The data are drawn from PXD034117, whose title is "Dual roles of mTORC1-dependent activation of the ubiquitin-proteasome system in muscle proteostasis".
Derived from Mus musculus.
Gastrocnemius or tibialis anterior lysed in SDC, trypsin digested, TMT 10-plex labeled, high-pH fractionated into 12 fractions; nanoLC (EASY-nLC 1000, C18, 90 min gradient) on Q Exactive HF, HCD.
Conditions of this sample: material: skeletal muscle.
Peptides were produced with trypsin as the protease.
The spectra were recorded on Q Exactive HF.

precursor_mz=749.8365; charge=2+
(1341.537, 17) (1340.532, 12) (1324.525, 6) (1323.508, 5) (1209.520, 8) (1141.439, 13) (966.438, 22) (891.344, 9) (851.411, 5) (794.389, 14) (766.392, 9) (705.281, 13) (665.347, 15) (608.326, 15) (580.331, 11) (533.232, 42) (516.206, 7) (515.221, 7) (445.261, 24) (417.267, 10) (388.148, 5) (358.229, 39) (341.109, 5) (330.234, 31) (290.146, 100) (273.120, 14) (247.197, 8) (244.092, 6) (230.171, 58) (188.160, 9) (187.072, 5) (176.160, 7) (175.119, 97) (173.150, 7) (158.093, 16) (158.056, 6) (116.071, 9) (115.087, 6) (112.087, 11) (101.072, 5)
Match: (+229.16)-QSYGEGDQDDR
Estimated probability: 0.99
PTMs: a TMT 6/10/11-plex tag on the N-terminus | Precursor mass error: +3.3 ppm | Protein match: Actin-binding LIM protein 2 (Ablim2, Q8BL65) | Neutral mass: 1497.658 Da
Explained peaks: 290.15 (y2), 175.12 (y1), 230.17 (whole tag), 533.23 (y4), 358.23 (b1), 330.23 (a1), 445.26 (b2), 966.44 (b7), 158.09 (y1-NH3), 608.33 (b3), 665.35 (b4), 794.39 (b5), 273.12 (y2-NH3), 1141.44 (y10), 705.28 (y6), 112.09 (R-NH3 immonium), 580.33 (a3), 417.27 (a2), 766.39 (a5), 891.34 (y8), 1209.52 (b9), 515.22 (y4-H2O), 516.21 (y4-NH3), 244.09 (internal DQ), 851.41 (b6), 187.07 (internal GE), 101.07 (Q immonium), 388.15 (y3-NH3)